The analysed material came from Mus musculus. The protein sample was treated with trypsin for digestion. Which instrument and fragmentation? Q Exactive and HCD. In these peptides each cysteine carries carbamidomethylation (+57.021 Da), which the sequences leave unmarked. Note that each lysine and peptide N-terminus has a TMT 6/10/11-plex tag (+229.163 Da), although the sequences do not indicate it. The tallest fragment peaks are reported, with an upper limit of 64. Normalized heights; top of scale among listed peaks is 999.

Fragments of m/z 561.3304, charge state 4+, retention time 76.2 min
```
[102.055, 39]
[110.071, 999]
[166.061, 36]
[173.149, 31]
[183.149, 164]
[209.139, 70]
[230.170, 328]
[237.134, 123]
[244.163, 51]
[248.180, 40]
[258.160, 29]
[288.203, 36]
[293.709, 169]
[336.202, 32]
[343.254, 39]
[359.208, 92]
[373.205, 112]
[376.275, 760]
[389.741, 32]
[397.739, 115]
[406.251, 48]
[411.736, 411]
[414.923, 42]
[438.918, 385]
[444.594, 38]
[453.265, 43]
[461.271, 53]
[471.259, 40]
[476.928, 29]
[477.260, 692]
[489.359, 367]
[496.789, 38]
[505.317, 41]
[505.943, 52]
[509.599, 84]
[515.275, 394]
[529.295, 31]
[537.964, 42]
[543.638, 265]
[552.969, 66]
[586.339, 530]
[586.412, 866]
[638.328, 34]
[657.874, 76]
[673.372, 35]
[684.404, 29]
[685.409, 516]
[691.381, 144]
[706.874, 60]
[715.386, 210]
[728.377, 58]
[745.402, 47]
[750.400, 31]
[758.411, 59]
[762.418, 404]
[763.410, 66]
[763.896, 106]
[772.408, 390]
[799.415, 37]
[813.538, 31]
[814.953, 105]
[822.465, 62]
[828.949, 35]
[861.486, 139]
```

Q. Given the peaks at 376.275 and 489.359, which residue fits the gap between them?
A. The match is leucine or isoleucine (L/I): gap 113.084, residue mass 113.084.

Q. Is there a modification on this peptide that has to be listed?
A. No, nothing to report.

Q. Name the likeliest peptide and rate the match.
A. RETEPKDDNLPIK
Certainty: confident, 99%

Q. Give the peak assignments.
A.
ion	m/z
y1	376.28
y2	489.36
y3	586.41
y3(2+)	293.71
y5	813.54
b2(2+)	258.16
b4	745.40
b4(2+)	373.21
b7(2+)	657.87
b7(3+)	438.92
b8(2+)	715.39
b8(3+)	477.26
b9(2+)	772.41
b9(3+)	515.28
b10(2+)	828.95
b10(3+)	552.97
b4-NH3	728.38
b8-NH3(2+)	706.87
b9-H2O(2+)	763.41
b9-NH3(2+)	763.90
int TEPK	685.41
int PKDDN	799.42
imm(E)	102.06
cleaved tag	230.17